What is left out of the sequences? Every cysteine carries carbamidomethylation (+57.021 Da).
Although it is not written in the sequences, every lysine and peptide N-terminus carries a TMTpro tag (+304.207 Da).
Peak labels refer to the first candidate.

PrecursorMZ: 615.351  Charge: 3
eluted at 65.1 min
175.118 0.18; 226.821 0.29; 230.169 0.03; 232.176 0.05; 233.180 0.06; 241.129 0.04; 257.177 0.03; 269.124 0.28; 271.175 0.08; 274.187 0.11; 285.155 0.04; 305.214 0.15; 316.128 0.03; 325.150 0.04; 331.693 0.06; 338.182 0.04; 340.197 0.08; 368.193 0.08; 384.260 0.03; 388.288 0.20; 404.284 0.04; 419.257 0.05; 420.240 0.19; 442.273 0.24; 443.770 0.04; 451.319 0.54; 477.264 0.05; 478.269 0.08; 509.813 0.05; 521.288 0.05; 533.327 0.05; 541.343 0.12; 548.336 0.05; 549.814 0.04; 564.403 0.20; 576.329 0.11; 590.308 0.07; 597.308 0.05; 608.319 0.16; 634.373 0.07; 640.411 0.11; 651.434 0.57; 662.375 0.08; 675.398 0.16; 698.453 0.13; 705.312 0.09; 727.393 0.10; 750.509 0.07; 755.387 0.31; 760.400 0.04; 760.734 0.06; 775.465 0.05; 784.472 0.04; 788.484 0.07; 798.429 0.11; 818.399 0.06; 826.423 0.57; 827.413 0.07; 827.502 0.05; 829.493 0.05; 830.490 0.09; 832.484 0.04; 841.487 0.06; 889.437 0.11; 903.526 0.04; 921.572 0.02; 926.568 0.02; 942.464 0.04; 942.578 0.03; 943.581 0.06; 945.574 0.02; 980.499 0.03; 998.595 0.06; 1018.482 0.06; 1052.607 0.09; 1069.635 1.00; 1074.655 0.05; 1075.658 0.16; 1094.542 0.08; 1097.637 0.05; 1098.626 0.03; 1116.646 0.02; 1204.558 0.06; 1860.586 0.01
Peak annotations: y1 +K = 451.319; y2 +I = 564.403; y3 +S = 651.434; y4 +V = 750.509; y6 +GN = 921.572; y7(2+) +P = 509.813; y10(2+) +SFA = 662.375; b1 +N(+0.98) = 420.240; b2 +T = 521.288; b3 +S = 608.319; b4 +F = 755.387; b5 +A = 826.423; b7 +PG = 980.499; b8 +N = 1094.542; b3-H2O = 590.308; a4 = 727.393; a5 = 798.429; internal PGN = 269.124; internal PGNV = 368.193; cleaved tag = 305.214
Sequences that fit:
#1 N(+0.98)TSFAPGNVSIK: 0.98
Modified residues: deamidation on N1
Molecular formula: C70[13C]14H136N16[15N]4O25
Explained intensity: 40%
Backbone bonds with an ion: 11 of 11

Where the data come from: Proteins were cut into peptides with trypsin. These spectra were measured on Orbitrap Fusion Lumos.